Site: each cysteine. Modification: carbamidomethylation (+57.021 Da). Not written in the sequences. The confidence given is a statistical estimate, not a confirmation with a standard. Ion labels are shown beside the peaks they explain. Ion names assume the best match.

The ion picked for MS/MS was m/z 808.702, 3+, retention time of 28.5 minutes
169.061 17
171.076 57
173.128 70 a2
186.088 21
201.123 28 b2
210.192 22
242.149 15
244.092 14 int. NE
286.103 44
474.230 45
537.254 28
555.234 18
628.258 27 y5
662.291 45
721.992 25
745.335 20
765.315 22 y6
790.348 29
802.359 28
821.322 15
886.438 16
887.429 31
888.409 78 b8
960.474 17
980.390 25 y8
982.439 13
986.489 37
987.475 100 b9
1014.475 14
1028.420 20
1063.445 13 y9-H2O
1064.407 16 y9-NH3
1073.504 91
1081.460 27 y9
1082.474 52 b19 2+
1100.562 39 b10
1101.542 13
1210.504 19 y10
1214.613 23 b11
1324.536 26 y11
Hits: {"TVETRDGQ(deam)VINETSQHHDDLE": 0.90}
Share of listed intensity explained: 46%; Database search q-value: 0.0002; From protein: Vimentin (VIM, P08670); Organism: Homo sapiens; Precursor neutral mass: 2423.084 Da; Order taken from the database: T1-V2, E3-Q8, S14-Q15, H17-D19, L20-E21

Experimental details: The biological source of the sample is Homo sapiens. Human aortic valve leaflets from heart transplant donors (controls) and from patients with calcific aortic valve disease, the latter split into noncalcified and calcified regions, were profiled by extracellular matrix proteomics to study hyalectan remodelling. This dataset holds the guanidine hydrochloride (core matrisome) extracts. enzyme=trypsin. The peptide ions were fragmented by HCD; the mass spectrometer was Q Exactive HF.